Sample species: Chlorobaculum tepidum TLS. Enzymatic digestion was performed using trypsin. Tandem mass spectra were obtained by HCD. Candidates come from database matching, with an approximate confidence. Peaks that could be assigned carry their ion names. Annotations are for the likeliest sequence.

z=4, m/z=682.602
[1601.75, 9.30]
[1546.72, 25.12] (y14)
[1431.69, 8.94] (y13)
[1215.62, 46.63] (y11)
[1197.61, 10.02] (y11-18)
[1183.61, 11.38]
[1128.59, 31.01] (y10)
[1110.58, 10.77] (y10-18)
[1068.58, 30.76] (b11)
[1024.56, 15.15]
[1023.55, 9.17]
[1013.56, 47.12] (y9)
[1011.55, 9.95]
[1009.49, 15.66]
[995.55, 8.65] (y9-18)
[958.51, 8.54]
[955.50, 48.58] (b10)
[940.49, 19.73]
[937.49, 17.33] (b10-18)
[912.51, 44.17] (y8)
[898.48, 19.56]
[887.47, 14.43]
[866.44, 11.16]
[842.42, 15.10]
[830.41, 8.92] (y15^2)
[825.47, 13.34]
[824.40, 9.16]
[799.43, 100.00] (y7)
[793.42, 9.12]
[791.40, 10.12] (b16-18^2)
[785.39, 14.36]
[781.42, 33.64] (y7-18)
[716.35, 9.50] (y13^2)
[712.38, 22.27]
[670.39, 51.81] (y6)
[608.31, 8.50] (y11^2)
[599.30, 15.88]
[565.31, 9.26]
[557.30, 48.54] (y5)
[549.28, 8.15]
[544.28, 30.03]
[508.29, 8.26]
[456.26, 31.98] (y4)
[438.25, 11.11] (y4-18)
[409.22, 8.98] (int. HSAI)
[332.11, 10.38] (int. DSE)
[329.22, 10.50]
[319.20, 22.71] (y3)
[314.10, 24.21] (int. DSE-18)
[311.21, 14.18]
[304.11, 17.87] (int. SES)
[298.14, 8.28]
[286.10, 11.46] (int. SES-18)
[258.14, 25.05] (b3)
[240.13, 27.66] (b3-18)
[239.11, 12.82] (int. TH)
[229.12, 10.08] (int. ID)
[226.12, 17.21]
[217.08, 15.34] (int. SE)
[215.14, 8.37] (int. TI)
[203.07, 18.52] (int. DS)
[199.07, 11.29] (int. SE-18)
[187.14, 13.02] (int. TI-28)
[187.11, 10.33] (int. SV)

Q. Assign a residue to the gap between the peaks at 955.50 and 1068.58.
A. gap=113.08; residue=leucine or isoleucine (L/I); residue mass=113.08

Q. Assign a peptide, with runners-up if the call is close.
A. LGSVFGVHSAIIDSESDTIELTHTAK [99%]

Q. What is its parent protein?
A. 4-hydroxy-tetrahydrodipicolinate reductase (dapB, Q8KBD8), residues 185 to 210.

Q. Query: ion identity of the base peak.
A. The peak at m/z 799.43 is y7: the last 7 residues (ELTHTAK), charge 1+.